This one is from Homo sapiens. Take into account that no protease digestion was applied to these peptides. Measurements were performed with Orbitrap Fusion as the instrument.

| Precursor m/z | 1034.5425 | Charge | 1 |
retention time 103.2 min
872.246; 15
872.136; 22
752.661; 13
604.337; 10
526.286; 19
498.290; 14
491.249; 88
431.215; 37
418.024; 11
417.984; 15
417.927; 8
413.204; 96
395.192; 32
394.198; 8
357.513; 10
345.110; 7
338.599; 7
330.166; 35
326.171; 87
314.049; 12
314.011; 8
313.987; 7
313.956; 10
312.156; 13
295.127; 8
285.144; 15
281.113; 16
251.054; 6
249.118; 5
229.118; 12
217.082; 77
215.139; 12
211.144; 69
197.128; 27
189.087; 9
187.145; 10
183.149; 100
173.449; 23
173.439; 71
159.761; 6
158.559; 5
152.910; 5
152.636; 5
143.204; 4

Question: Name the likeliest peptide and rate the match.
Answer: SELTLPLDF
How sure: almost certain

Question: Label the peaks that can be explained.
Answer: [(281.113, "y2 +DF"), (394.198, "y3 +L"), (491.249, "y4 +P"), (604.337, "y5 +L"), (217.082, "b2 +SE"), (330.166, "b3 +L"), (431.215, "b4 +T"), (413.204, "b4-H2O"), (526.286, "b5-H2O"), (189.087, "a2"), (326.171, "internal PLD")]

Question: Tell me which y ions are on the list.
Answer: y2, y3, y4 and y5.